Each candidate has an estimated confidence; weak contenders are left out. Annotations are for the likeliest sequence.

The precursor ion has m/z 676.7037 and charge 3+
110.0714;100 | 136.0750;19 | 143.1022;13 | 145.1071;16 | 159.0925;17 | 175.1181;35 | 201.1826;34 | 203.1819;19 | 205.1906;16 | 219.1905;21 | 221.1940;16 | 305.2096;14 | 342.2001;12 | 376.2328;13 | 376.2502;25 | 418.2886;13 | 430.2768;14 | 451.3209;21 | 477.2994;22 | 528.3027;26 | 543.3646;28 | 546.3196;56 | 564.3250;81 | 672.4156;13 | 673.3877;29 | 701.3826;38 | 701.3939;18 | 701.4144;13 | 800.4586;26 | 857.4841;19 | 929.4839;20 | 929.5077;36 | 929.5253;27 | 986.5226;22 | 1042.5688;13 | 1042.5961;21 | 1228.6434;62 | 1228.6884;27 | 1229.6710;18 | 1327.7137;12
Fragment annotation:
* 175.1181 = y1 +R
* 430.2768 = y4 +ALA
* 543.3646 = y5 +L
* 672.4156 = y6 +E
* 929.5077 = y8 +EQ
* 1042.5961 = y9 +I
* 1327.7137 = y12 +VGE
* 376.2502 = b1 +(+304.21)-A
* 477.2994 = b2 +T
* 564.3250 = b3 +S
* 701.3939 = b4 +H
* 800.4586 = b5 +V
* 857.4841 = b6 +G
* 986.5226 = b7 +E
* 1228.6434 = b9 +IE
* 546.3196 = b3-H2O
* 110.0714 = imm. H
Proposed peptide: (+304.21)-ATSHVGEIEQELALAR
Est. probability: 0.99
Mods: an iTRAQ 8-plex tag on the N-terminus
Formula: C80[13C]7H146N25[15N]O29
Mass error: -3.0 ppm
Bond coverage: 13 of 15
From protein: CAP-Gly domain-containing protein (CLIP1, A0ABI8AHE6)
Residues: 381-396
Residues whose order the peaks leave open: A13-A15

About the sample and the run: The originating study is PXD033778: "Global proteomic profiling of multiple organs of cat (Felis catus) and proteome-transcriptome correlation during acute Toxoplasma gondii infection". The sample was prepared from Felis catus. Sample conditions: time: 7 days post-infection. The proteins were cleaved with trypsin. Tandem mass spectra were obtained on TripleTOF 5600.